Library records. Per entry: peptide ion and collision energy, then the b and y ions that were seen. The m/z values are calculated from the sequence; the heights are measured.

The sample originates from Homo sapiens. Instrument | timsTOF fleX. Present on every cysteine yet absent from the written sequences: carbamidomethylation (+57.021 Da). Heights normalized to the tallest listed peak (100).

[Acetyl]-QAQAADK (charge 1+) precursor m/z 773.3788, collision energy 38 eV
370.172[66] [b3];
404.214[100] [y4];
441.209[25] [b4];
512.246[73] [b5];
532.273[19] [y5];
627.273[96] [b6]

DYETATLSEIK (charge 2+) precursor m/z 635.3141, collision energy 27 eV
389.239[62] [y3];
408.140[85] [b3];
476.271[23] [y4];
509.188[36] [b4];
580.225[44] [b5];
589.356[54] [y5];
681.273[50] [b6];
690.403[90] [y6];
761.440[100] [y7];
794.357[59] [b7];
862.488[53] [y8];
991.531[53] [y9];
1123.515[48] [b10]

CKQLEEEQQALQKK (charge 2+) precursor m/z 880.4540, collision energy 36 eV
403.266[100] [y3];
417.191[64] [b3];
530.276[69] [b4];
659.318[79] [b5];
715.446[56] [y6];
1101.590[29] [y9]

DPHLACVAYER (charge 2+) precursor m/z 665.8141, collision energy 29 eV
350.146[43] [b3];
463.230[100] [b4];
534.267[42] [b5];
797.361[36] [y6];
868.398[90] [y7];
981.482[41] [y8]

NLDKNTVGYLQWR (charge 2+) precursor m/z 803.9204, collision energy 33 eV
343.161[54] [b3];
361.198[31] [y2];
471.256[47] [b4];
489.257[59] [y3];
585.299[100] [b5];
602.341[16] [y4];
686.347[52] [b6];
785.415[17] [b7];
822.426[34] [y6];
842.437[34] [b8];
921.494[21] [y7];
1022.542[40] [y8];
1118.584[16] [b10];
1136.585[36] [y9];
1264.680[7] [y10];
1379.707[11] [y11]

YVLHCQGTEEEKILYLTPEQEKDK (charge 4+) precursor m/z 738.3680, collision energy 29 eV
263.139[36] [b2];
390.235[56] [y3];
437.219[100] [y7 2+];
480.224[62] [b8 2+];
487.743[50] [y8 2+];
519.277[26] [y4];
625.817[74] [y10 2+];
647.336[13] [y5];
737.835[39] [b12 2+];
738.901[58] [y12 2+];
776.378[62] [y6];
794.377[45] [b13 2+];
801.371[6] [b6];
802.948[66] [y13 2+];
850.919[35] [b14 2+];
873.431[39] [y7];
932.451[41] [b15 2+];
974.479[28] [y8];
988.993[63] [b16 2+];
1087.563[5] [y9];
1088.483[17] [b9];
1217.526[27] [b10];
1346.568[13] [b11]

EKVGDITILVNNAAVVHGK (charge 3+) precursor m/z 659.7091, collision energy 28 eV
258.145[32] [b2];
357.213[51] [b3];
440.262[54] [y4];
455.249[47] [y9 2+];
485.284[59] [b9 2+];
504.783[66] [y10 2+];
529.262[39] [b5];
539.330[47] [y5];
561.325[53] [y11 2+];
591.840[23] [b11 2+];
610.367[33] [y6];
642.346[47] [b6];
648.862[91] [b12 2+];
681.404[15] [y7];
684.380[47] [b13 2+];
743.393[7] [b7];
795.447[42] [y8];
810.957[37] [y16 2+];
856.477[36] [b8];
860.491[55] [y17 2+];
909.490[100] [y9];
969.562[40] [b9];
1008.559[14] [y10];
1068.630[39] [b10];
1121.643[56] [y11];
1335.774[23] [y13]

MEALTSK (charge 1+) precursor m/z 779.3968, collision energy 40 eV
332.127[100] [b3];
335.193[48] [y3];
445.212[86] [b4];
448.277[83] [y4];
519.314[86] [y5];
546.259[67] [b5];
633.291[54] [b6]